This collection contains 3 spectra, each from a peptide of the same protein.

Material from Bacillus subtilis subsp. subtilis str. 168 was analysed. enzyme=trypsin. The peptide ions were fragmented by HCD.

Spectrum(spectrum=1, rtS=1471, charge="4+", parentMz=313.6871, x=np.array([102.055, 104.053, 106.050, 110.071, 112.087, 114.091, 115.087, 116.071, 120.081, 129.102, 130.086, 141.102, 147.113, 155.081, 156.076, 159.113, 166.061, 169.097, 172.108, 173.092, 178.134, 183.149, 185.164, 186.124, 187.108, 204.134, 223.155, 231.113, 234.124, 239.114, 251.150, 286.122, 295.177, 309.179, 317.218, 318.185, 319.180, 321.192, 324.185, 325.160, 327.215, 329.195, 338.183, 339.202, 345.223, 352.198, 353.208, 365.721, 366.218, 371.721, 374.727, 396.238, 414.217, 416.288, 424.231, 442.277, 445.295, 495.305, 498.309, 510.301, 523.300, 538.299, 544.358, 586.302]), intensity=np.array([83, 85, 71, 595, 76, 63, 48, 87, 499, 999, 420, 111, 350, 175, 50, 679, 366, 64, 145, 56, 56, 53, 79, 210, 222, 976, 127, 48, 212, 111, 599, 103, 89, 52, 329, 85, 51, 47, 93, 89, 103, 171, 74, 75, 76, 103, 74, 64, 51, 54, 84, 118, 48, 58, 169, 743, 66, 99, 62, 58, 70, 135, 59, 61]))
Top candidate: IHTAKPGMVIGK
Estimated probability: 0.99
Labelled peaks:
129.102 → y1-18
204.134 → y2
159.113 → y3^2
251.150 → b2
110.071 → imm(H)
130.086 → y1-17
147.113 → y1
317.218 → y3
187.108 → y2-17
186.124 → y2-18
155.081 → internal-PG
223.155 → a2
239.114 → internal-HT
286.122 → internal-PGM
352.198 → b3
104.053 → imm(M)
353.208 → b7^2
416.288 → y4
173.092 → internal-TA
414.217 → internal-KPGM

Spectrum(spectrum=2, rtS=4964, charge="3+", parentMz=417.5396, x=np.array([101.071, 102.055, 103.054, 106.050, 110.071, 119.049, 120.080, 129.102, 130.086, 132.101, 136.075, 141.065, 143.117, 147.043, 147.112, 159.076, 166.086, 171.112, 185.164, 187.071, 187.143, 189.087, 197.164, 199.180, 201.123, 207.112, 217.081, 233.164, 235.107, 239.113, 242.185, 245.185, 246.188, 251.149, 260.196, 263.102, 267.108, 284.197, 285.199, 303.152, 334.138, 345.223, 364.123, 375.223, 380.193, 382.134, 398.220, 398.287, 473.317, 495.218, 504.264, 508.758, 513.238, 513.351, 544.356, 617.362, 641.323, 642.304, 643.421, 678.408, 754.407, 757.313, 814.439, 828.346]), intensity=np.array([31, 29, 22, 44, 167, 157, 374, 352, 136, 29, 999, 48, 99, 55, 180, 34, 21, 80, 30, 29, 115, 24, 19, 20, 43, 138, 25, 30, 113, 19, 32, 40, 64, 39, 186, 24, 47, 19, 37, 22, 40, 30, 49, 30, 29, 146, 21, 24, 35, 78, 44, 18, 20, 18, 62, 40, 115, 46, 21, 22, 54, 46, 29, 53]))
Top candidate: YADFLHEDLK
Estimated probability: 0.99
Labelled peaks:
136.075 → imm(Y)
120.080 → imm(F)
129.102 → y1-18
260.196 → y2
147.112 → y1
110.071 → imm(H)
382.134 → internal-HED
207.112 → a2
130.086 → y1-17
641.323 → y5
235.107 → b2
495.218 → internal-LHED
754.407 → y6
364.123 → internal-HED-18
267.108 → internal-HE
504.264 → y4
334.138 → internal-ADF
251.149 → internal-LH
159.076 → internal-AD-28
242.185 → y2-18
375.223 → y3
187.071 → internal-AD
102.055 → imm(E)
380.193 → internal-LHE
263.102 → internal-DF
398.220 → internal-FLH
239.113 → internal-HE-28
508.758 → y8^2

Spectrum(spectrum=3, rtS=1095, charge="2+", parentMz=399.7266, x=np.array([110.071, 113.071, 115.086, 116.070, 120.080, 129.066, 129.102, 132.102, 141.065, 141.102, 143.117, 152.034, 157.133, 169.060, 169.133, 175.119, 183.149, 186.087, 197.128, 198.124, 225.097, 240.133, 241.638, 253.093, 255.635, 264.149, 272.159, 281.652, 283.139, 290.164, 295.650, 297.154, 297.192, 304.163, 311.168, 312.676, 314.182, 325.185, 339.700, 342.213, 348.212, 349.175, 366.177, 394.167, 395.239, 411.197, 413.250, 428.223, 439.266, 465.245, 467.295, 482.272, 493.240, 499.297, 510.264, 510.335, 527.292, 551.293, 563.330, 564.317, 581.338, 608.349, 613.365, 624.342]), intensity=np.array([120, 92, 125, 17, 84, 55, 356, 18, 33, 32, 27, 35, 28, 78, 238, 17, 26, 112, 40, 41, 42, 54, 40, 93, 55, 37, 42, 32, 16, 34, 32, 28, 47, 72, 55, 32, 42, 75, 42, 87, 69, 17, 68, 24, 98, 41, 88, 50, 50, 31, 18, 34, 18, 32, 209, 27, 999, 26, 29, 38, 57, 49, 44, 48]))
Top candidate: GQKVNPVG
Estimated probability: 0.90
Labelled peaks:
527.292 → b5
169.133 → internal-PV-28
510.264 → b5-17
186.087 → b2
395.239 → b4-18
413.250 → b4
342.213 → internal-KVN
169.060 → b2-17
304.163 → b6-17^2
255.635 → b5-17^2
311.168 → internal-VNP
439.266 → internal-KVNP
624.342 → b6
613.365 → y6
314.182 → b3
272.159 → y3
198.124 → b4-18^2
197.128 → internal-PV
264.149 → b5^2
499.297 → a5
312.676 → b6^2
297.154 → b3-17

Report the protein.
Small ribosomal subunit protein uS3 (rpsC, P21465).

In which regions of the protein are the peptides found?
GQKVNPVG (2-9), YADFLHEDLK (28-37), IHTAKPGMVIGK (67-78).

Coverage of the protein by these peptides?
The sequence coverage is 30 of 218 residues, equal to 14%.